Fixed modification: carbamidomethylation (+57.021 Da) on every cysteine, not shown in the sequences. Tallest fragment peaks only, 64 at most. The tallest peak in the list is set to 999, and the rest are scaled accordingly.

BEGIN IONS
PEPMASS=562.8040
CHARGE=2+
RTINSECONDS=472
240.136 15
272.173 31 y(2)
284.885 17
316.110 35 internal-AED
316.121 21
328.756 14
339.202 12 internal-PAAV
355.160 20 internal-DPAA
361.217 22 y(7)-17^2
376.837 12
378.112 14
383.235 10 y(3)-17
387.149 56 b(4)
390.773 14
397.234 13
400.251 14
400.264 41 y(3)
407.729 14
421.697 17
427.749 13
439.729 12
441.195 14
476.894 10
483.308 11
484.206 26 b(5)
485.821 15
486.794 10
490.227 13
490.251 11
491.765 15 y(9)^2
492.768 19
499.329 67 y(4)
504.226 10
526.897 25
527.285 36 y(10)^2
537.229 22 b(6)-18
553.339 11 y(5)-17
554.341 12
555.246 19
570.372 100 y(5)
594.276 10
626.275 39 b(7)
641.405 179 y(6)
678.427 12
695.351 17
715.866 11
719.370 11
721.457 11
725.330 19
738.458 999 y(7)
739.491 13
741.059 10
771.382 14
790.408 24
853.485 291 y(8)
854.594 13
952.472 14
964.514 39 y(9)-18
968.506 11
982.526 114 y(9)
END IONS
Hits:
* AAEDPAAVKPR | 99%
Modified residues: none
Chemical formula: C48H81N15O16
Precursor mass error: -4.6 ppm
Matched intensity: 80%
Source protein: Alpha-L-iduronidase (IDUA, A0AAA9TNQ4)
Order not fixed by the main ion series: P10-R11

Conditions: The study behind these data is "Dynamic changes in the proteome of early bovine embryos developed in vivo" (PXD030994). Sampled organism(s): Bos taurus. The study follows proteome changes across preimplantation development of bovine embryos produced in vivo in superovulated, inseminated donor cows. Pools of embryos at successive stages (8-12 cell, morula, compact morula, blastocyst in these runs) were compared by label-free spectral counting, with pairwise comparisons between consecutive stages. Peptides were generated by digestion with trypsin. These spectra were measured on timsTOF Pro.